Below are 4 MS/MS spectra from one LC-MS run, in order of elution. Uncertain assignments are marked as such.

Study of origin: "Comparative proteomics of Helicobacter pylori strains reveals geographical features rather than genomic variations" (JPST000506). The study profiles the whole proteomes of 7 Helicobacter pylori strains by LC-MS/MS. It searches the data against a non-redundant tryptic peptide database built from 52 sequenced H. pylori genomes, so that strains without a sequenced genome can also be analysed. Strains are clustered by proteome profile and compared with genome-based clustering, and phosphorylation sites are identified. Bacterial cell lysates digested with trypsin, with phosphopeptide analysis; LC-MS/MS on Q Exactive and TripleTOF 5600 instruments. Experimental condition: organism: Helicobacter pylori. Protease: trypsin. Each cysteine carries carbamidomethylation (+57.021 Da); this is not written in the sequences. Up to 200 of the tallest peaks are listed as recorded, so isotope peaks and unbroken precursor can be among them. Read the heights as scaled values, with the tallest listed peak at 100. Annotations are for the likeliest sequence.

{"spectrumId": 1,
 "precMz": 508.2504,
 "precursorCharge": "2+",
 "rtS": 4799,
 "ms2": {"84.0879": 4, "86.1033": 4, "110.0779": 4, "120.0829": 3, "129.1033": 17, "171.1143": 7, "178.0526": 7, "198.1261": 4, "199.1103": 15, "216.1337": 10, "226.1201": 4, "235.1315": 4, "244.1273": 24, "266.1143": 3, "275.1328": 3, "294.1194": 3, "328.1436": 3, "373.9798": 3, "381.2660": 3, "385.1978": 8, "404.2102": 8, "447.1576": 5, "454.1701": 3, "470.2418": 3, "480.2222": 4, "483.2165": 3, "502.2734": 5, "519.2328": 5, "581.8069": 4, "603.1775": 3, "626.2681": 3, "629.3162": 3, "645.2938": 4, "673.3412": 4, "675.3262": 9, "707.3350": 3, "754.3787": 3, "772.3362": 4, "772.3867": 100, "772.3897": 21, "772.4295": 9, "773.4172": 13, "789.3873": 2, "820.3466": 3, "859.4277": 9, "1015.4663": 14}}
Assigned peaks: none made
Shortlist: not identified

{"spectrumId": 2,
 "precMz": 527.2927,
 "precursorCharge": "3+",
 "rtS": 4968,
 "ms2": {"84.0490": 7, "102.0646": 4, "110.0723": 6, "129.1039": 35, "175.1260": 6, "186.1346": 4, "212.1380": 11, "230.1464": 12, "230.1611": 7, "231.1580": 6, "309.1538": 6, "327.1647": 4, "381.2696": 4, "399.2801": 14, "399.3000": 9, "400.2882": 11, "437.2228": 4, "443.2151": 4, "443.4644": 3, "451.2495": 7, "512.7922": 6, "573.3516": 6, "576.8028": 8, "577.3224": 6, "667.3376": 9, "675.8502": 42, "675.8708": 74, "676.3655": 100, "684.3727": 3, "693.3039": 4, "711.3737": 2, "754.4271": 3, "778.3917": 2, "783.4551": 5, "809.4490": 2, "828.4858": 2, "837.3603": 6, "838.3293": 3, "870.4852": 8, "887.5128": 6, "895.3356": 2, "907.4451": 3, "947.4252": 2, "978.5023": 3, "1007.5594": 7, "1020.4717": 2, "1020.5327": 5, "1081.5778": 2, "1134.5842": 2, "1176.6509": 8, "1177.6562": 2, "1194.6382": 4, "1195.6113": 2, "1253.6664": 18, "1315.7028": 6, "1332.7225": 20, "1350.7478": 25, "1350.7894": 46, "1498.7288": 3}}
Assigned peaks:
110.07	imm(H)
212.14	b2-H2O+
230.15	b2+
512.79	y8++
573.35	y4+
675.87	y11++
684.37	y5-NH3+
783.46	y6-NH3+
870.49	y7-NH3+
887.51	y7+
1007.56	y8-NH3+
1253.67	y10+
1332.72	y11-H2O+
1350.75	y11+
Shortlist: {"TKPTQHSVQELRR": "90%"}

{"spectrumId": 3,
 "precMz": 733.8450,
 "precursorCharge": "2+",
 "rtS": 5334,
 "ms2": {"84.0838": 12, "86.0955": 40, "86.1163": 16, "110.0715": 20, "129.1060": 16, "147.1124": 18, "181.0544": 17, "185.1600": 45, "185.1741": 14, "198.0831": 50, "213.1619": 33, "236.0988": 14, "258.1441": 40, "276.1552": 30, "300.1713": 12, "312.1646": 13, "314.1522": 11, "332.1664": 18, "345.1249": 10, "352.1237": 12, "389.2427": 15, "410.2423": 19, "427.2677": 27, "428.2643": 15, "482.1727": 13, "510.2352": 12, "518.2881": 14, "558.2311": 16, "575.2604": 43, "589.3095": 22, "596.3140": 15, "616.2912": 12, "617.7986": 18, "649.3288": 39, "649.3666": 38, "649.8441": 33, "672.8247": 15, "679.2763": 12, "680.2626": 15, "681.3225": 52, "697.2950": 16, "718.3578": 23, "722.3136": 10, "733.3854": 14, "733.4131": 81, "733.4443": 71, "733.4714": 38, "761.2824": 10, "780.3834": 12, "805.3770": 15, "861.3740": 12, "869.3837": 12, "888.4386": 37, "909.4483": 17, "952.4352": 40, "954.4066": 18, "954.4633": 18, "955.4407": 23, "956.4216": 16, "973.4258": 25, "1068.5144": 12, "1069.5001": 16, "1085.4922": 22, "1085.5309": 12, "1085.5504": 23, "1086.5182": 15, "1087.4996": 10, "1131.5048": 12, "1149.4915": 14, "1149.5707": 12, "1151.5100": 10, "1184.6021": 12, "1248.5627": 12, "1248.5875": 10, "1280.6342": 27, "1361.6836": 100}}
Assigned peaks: none made
Shortlist: not identified

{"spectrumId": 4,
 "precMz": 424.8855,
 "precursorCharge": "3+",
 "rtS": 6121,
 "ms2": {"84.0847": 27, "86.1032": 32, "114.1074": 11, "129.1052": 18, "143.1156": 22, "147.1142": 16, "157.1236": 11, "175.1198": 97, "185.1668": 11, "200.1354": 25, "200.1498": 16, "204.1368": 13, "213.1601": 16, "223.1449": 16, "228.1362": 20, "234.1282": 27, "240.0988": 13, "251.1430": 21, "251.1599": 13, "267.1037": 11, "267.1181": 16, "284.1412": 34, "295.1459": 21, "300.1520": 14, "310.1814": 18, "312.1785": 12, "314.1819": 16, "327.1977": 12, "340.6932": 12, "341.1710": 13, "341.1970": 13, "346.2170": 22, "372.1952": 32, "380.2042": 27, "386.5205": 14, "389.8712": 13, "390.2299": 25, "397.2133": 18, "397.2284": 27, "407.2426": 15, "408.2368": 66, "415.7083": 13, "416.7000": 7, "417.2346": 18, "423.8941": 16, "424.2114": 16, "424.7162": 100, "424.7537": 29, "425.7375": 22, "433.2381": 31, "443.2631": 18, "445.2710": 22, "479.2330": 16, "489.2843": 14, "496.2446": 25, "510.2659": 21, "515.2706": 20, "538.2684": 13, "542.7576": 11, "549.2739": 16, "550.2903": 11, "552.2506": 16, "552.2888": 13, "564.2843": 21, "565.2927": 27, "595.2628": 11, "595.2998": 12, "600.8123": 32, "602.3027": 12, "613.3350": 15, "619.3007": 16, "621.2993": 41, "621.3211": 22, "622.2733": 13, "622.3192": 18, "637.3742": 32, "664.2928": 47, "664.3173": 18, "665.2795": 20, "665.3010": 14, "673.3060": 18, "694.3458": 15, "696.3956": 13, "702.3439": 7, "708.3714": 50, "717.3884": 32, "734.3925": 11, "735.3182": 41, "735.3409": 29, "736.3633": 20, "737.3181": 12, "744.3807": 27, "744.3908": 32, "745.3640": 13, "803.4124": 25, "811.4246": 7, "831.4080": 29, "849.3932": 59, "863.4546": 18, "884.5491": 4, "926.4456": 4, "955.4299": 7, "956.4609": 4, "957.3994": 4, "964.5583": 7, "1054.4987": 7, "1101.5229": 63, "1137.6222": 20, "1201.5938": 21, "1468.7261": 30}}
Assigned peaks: none made
Shortlist: no reliable match